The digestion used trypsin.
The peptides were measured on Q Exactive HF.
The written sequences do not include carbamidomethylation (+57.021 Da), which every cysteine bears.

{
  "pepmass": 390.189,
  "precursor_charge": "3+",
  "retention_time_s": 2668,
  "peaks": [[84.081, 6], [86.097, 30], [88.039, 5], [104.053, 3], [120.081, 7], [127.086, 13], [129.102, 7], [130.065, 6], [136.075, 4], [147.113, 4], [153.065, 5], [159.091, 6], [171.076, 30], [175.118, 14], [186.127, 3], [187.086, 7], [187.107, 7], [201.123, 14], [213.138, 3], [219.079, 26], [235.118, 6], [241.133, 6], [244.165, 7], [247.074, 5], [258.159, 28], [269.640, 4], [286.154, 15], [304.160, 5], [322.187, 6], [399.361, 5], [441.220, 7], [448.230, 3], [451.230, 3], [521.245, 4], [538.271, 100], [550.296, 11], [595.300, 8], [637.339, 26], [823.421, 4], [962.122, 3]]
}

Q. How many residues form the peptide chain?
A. 9 residues long.

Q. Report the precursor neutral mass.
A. (m/z − 1.00728) × 3 = 1167.545 Da.

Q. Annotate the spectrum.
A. y1 (175.118) | y2 (304.160) | y3 (441.220) | y4 (538.271) | y4++ (269.640) | y5 (637.339) | y6 (823.421) | b2 (247.074) | y2-H2O (286.154) | y4-NH3 (521.245) | a1 (88.039) | a2 (219.079) | internal-PH (235.118) | imm M (104.053) | imm W (159.091)

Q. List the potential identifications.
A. {"DMVWVPHER": "99%"}

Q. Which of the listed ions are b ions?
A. b2.